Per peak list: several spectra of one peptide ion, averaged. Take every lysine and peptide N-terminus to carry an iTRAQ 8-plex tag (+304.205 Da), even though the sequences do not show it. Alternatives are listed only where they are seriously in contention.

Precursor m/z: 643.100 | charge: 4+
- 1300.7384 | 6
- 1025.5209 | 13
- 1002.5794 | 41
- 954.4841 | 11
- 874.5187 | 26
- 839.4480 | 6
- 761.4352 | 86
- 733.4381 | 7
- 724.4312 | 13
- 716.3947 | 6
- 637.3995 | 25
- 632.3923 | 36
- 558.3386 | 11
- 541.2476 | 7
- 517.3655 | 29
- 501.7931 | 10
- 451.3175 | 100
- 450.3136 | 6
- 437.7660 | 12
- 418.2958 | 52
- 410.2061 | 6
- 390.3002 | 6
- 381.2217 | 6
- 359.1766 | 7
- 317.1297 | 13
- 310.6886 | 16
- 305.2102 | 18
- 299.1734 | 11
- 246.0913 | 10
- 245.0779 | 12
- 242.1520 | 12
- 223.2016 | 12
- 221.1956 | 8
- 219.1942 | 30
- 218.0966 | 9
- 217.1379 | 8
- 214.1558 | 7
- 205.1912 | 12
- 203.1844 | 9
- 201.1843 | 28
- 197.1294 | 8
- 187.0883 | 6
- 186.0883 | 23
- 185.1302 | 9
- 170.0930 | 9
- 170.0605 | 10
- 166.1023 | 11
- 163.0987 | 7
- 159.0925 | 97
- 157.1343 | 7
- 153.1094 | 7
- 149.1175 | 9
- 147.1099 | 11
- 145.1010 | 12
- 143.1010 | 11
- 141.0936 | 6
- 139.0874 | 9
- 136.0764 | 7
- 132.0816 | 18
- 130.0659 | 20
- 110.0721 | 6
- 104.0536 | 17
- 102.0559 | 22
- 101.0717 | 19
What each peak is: 101.07 imm(Q), 102.06 imm(E), 104.05 imm(M), 157.13 internal LA-CO, 159.09 imm(W), 185.13 internal LA, 186.09 internal AN, 187.09 internal AN isotope, 214.16 internal IQ-CO, 218.10 internal NM-CO, 242.15 internal IQ, 245.08 internal DE, 246.09 internal NM, 299.17 internal LAN, 305.21 intact tag, 310.69 y2-NH3++, 317.13 internal ANM, 359.18 internal NML, 390.30 a1+, 418.30 b1+, 451.32 y1+, 517.37 b2+, 632.39 b3+, 637.40 y2+, 724.43 y3+, 733.44 a4+, 761.44 b4+, 839.45 y4+, 874.52 b5+, 954.48 y5+, 1002.58 b6+, 1025.52 y6+, 1300.74 b9+
First choice: LVDEIQLANMLADDSWK
Estimated probability: 99%
Mods: only the fixed ones
Calculated monoisotopic mass: 2568.3719 Da
Matched intensity: 70%
Backbone bonds with an ion: 13 of 16
Protein: Phosphotransferase RcsD (rcsD, P39838)
Location: 505-521
Species: Escherichia coli

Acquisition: Organism: Escherichia coli. Fragmented using HCD.